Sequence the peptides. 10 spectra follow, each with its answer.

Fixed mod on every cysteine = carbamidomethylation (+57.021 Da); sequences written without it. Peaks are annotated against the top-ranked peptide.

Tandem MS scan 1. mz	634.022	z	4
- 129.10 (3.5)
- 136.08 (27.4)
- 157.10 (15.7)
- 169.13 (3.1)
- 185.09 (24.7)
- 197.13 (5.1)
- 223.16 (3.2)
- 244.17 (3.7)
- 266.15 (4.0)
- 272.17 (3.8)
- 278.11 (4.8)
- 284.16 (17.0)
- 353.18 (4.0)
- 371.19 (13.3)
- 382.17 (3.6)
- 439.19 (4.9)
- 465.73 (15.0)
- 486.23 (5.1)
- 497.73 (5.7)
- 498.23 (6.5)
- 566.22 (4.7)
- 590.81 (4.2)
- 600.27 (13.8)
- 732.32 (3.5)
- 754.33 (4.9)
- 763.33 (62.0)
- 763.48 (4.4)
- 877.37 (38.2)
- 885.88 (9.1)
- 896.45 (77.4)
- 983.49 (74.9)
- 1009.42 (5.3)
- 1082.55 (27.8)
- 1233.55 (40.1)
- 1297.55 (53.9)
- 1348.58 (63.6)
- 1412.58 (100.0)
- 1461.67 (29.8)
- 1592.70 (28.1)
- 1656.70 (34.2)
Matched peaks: 272.17 -> y(2)+; 497.73 -> y(7)++; 1297.55 -> y(10)+; 1412.58 -> y(11)+; 1656.70 -> y(13)+; 885.88 -> y(14)++; 486.23 -> b(5)+; 600.27 -> b(6)+; 763.33 -> b(7)+; 382.17 -> b(7)++; 877.37 -> b(8)+; 439.19 -> b(8)++; 465.73 -> y(7)-CH4SO++; 1233.55 -> y(10)-CH4SO+; 1348.58 -> y(11)-CH4SO+; 1461.67 -> y(12)-CH4SO+; 754.33 -> y(12)-H2O++; 1592.70 -> y(13)-CH4SO+; 278.11 -> NY internal; 136.08 -> Y immonium; 498.23 -> y(7)++ 13C
Peptide call: NKGDANYNMLDTSDVCCM[Oxidation]RPR (0.90)
Molecular formula: C99H161N33O37S4
Backbone bonds with an ion: 8 of 20
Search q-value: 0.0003
Protein match: Pyrimidodiazepine synthase-like (LOC113501099, A0A7E5WB72)
Precursor neutral mass: 2532.059 Da
Stretches of unproven order: N1-A5, M9-L10, T12-D14, V15-R19, P20-R21

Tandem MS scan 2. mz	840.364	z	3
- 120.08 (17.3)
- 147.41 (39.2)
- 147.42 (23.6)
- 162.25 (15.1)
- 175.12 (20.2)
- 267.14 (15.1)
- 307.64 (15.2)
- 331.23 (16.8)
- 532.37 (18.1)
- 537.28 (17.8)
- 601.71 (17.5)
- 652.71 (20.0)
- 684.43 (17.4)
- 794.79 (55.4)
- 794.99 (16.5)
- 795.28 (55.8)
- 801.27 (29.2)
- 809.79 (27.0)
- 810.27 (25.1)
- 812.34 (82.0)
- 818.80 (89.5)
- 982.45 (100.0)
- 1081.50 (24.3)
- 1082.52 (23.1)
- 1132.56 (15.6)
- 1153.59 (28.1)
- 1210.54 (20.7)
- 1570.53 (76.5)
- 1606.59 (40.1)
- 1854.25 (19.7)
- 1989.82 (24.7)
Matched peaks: 175.12 -> y(1)+; 537.28 -> y(5)+; 812.34 -> y(7)+; 982.45 -> y(9)+; 1081.50 -> y(10)+; 1210.54 -> y(11)+; 795.28 -> b(7)+; 120.08 -> F immonium
Peptide call: EGFEGQM[Oxidation]TADNIEVGICDASGFR (0.90)
Molecular formula: C104H159N29O40S2
Backbone bonds with an ion: 7 of 22
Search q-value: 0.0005
Precursor neutral mass: 2518.070 Da
Stretches of unproven order: E1-M7, T8-I12, G15-I16, C17-D18, A19-F22

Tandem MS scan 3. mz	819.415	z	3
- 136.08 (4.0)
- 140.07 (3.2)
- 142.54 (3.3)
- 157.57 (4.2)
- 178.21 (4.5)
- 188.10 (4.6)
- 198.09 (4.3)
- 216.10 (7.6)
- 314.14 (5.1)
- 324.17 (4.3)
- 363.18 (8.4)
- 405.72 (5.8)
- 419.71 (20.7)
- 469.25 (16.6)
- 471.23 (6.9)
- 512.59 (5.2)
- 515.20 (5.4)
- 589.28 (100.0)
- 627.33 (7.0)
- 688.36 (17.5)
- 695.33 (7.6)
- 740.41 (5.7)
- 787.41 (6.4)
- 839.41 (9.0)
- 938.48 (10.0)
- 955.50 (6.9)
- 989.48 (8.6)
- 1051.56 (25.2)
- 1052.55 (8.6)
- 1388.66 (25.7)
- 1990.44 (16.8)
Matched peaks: 363.18 -> y(3)+; 589.28 -> y(5)+; 688.36 -> y(6)+; 787.41 -> y(7)+; 989.48 -> y(9)+; 1388.66 -> y(13)+; 216.10 -> b(2)+; 955.50 -> b(9)+; 198.09 -> b(2)-H2O+; 839.41 -> b(8)-NH3+; 419.71 -> b(8)-H2O++; 938.48 -> b(9)-NH3+; 469.25 -> b(9)-H2O++; 1051.56 -> b(10)-NH3+; 188.10 -> a(2)+; 314.14 -> PES internal; 324.17 -> SHV internal; 471.23 -> VFSH internal
Peptide call: QSLGVFSHVIPSNTDSVVPESEK (0.90)
Molecular formula: C107H170N28O38
Backbone bonds with an ion: 8 of 22
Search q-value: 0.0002
Protein match: General transcription factor IIF subunit 2 (LOC113493307, A0A7E5VFI3)
Precursor neutral mass: 2455.223 Da
Stretches of unproven order: Q1-S2, L3-V9, P11-T14, D15-S16, P19-E20, S21-K23

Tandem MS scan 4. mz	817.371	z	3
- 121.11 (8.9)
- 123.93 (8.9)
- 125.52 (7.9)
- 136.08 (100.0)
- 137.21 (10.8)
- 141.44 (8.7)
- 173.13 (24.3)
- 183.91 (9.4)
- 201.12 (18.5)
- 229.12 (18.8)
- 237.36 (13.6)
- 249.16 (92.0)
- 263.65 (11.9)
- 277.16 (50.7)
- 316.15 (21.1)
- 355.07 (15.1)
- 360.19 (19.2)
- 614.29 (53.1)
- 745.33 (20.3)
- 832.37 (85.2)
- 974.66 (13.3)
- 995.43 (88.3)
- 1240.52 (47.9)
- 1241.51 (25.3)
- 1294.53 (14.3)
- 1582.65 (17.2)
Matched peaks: 614.29 -> y(6)+; 745.33 -> y(7)+; 832.37 -> y(8)+; 995.43 -> y(9)+; 1240.52 -> y(11)+; 1582.65 -> y(14)+; 277.16 -> b(2)+; 360.19 -> b(3)-H2O+; 249.16 -> a(2)+; 173.13 -> TV-CO internal; 201.12 -> TV internal; 229.12 -> LD internal; 316.15 -> TVD internal; 136.08 -> Y immonium
Peptide call: IYTVDYLDNLNMYSMGGHTDK (0.90)
Molecular formula: C107H160N26O36S2
Backbone bonds with an ion: 7 of 20
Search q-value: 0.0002
Protein match: Periodic tryptophan protein 2 homolog (LOC113506819, A0A7E5WX98)
Precursor neutral mass: 2449.091 Da
Stretches of unproven order: I1-Y2, T3-L7, D8-L10, N11-M12, G16-K21

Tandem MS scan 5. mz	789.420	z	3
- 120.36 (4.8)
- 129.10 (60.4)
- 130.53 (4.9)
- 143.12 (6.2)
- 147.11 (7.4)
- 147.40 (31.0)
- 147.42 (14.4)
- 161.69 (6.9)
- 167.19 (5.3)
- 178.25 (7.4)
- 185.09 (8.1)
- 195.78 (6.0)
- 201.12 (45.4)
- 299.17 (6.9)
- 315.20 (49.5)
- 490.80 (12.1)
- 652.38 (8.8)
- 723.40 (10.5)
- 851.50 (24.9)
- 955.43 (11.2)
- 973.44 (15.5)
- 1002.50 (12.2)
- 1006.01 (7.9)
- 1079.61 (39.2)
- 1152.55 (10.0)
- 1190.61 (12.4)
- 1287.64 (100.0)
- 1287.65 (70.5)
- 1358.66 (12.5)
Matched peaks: 147.11 -> y(1)+; 315.20 -> y(3)+; 1002.50 -> y(9)+; 1190.61 -> y(11)+; 1287.64 -> y(12)+; 1358.66 -> y(13)+; 1079.61 -> b(10)+; 129.10 -> y(1)-H2O+; 201.12 -> a(2)+; 185.09 -> PS internal
Peptide call: DIKPKPTEVAPSTSDEDKLPAK (0.90)
Molecular formula: C103H172N26O37
Backbone bonds with an ion: 6 of 21
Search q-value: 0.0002
Protein match: Nesprin-1-like isoform X1 (LOC113497210, A0A7E5VVT2)
Precursor neutral mass: 2365.238 Da
Stretches of unproven order: D1-V9, S12-T13, S14-L19, P20-A21

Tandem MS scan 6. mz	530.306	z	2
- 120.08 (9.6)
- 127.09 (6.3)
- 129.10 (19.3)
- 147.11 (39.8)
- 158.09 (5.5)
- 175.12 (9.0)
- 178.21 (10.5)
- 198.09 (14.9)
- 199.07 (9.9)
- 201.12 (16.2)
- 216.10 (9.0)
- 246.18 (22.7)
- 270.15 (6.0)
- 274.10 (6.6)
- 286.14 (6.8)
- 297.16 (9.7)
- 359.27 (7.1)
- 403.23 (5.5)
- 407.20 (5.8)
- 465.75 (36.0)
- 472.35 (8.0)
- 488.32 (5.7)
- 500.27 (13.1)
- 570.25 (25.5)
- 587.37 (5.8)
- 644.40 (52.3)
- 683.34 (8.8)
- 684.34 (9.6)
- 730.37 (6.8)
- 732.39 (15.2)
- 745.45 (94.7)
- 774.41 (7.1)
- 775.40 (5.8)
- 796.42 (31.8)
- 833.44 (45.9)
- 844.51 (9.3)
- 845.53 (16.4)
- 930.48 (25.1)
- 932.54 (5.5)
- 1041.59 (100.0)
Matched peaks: 147.11 -> y(1)+; 246.18 -> y(2)+; 359.27 -> y(3)+; 472.35 -> y(4)+; 587.37 -> y(5)+; 644.40 -> y(6)+; 745.45 -> y(7)+; 844.51 -> y(8)+; 216.10 -> b(2)+; 129.10 -> y(1)-H2O+; 198.09 -> b(2)-H2O+; 199.07 -> b(2)-NH3+; 297.16 -> b(3)-H2O+; 570.25 -> b(6)-H2O+; 683.34 -> b(7)-H2O+; 796.42 -> b(8)-H2O+; 201.12 -> VT internal; 274.10 -> TGD internal
Peptide call: QSVTGDIIVK (0.99)
Molecular formula: C46H82N12O16
Backbone bonds with an ion: 8 of 9
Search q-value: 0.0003
Protein match: Proton-coupled zinc antiporter SLC30A9, mitochondrial (LOC113508397, A0A7E5X3H6)
Precursor neutral mass: 1058.597 Da
Stretches of unproven order: Q1-S2

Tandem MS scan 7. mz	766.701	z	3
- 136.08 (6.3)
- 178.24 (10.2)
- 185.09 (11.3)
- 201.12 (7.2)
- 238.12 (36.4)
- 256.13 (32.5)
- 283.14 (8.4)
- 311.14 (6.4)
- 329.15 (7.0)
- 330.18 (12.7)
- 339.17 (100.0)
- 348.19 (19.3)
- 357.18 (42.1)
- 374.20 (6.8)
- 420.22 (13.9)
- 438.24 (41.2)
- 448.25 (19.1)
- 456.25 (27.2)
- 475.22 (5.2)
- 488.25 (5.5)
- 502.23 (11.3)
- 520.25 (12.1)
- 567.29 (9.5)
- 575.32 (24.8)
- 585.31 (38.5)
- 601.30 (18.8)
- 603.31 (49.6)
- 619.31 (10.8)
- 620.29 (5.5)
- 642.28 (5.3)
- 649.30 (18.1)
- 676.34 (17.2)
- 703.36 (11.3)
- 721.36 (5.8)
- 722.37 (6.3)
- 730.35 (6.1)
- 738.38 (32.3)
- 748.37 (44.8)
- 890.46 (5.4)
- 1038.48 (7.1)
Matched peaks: 448.25 -> y(4)+; 676.34 -> y(6)+; 890.46 -> y(8)+; 329.15 -> b(4)+; 642.28 -> b(7)+; 1038.48 -> b(11)+; 311.14 -> b(4)-H2O+
Peptide call: VGGDPTDPLGEPDGTTINNPGFK (0.90)
Molecular formula: C99H152N26O37
Backbone bonds with an ion: 6 of 22
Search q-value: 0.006
Protein match: Uncharacterized protein LOC113491839 isoform X1 (LOC113491839, A0A7E5V970)
Precursor neutral mass: 2297.081 Da
Stretches of unproven order: V1-D4, P5-D7, P8-E11, P12-T15, T16-I17, P20-K23

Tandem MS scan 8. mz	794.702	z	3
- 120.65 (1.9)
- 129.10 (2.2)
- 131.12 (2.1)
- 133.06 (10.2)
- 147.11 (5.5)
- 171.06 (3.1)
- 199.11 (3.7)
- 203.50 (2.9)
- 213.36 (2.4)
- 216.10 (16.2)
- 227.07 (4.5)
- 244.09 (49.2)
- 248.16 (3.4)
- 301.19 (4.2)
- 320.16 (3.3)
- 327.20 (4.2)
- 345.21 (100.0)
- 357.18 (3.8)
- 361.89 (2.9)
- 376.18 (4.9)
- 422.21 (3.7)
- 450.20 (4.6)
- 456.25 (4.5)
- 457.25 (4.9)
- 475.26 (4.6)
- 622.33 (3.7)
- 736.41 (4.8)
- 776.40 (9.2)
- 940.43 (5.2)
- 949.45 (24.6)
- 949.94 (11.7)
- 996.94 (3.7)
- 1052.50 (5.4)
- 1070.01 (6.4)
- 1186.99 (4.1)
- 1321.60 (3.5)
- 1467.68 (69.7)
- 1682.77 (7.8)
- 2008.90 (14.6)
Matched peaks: 147.11 -> y(1)+; 376.18 -> y(3)+; 1467.68 -> y(13)+; 1682.77 -> y(15)+; 1070.01 -> y(19)++; 244.09 -> b(2)+; 357.18 -> b(3)+; 129.10 -> y(1)-H2O+; 940.43 -> y(17)-H2O++; 2008.90 -> y(18)-NH3+; 227.07 -> b(2)-NH3+; 216.10 -> a(2)+; 199.11 -> TP internal
Peptide call: DQLQSQNTPSSEVRPSHDNDK (0.90)
Molecular formula: C95H152N32O40
Backbone bonds with an ion: 6 of 20
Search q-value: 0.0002
Protein match: Golgin subfamily A member 4-like isoform X1 (LOC113492689, A0A7E5VCV9)
Precursor neutral mass: 2381.084 Da
Stretches of unproven order: D1-Q2, Q4-Q6, N7-T8, P9-D18, N19-D20

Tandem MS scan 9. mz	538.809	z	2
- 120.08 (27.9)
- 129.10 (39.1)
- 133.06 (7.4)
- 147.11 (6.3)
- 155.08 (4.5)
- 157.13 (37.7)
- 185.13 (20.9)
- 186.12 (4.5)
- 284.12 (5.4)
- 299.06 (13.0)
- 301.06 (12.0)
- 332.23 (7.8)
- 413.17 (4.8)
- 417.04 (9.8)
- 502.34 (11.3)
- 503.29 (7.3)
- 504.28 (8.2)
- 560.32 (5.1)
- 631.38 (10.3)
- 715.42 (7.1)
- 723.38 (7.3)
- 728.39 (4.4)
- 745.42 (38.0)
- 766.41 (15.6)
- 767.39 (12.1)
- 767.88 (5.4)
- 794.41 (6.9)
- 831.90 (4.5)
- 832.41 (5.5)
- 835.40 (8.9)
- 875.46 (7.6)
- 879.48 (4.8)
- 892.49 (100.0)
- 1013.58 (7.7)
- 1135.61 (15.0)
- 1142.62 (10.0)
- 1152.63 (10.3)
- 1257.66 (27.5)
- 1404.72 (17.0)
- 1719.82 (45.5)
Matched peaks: 147.11 -> y(1)+; 332.23 -> y(3)+; 502.34 -> y(5)+; 631.38 -> y(6)+; 745.42 -> y(7)+; 892.49 -> y(8)+; 503.29 -> y(9)++; 185.13 -> b(2)+; 129.10 -> y(1)-H2O+; 728.39 -> y(7)-NH3+; 875.46 -> y(8)-NH3+; 157.13 -> a(2)+; 186.12 -> GK internal; 120.08 -> F immonium
Peptide call: ALFNEGIGKK (0.99)
Molecular formula: C49H81N13O14
Backbone bonds with an ion: 7 of 9
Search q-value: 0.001
Precursor neutral mass: 1075.603 Da
Stretches of unproven order: G6-I7, G8-K9

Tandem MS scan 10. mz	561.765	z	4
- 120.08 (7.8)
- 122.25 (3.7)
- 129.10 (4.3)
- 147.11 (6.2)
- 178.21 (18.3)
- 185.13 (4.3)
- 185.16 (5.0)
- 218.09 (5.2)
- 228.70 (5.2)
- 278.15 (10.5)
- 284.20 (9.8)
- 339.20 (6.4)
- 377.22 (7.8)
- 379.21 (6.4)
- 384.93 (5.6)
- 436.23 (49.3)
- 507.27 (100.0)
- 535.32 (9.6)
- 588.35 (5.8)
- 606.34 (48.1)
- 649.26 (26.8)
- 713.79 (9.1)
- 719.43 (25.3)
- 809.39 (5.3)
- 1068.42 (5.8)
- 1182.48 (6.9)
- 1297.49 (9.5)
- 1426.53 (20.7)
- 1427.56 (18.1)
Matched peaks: 379.21 -> y(3)+; 436.23 -> y(4)+; 507.27 -> y(5)+; 606.34 -> y(6)+; 719.43 -> y(7)+; 1182.48 -> b(10)+; 1297.49 -> b(11)+; 649.26 -> b(11)++; 1426.53 -> b(12)+; 713.79 -> b(12)++; 284.20 -> LVA internal; 120.08 -> F immonium
Peptide call: DGCLNHIEENDEVLVAGFGR (0.90)
Molecular formula: C94H146N28O34S
Backbone bonds with an ion: 8 of 19
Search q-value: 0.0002
Precursor neutral mass: 2243.031 Da
Stretches of unproven order: D1-N10, F18-R20

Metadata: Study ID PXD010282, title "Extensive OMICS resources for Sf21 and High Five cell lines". Organisms in this study: Spodoptera frugiperda and Trichoplusia ni. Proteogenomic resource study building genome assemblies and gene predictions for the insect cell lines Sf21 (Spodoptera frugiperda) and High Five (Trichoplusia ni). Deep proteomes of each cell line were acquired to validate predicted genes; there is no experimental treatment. Enzyme: trypsin. The peak lists were processed by MaxQuant, which moves fragments of known charge to their 1+ m/z.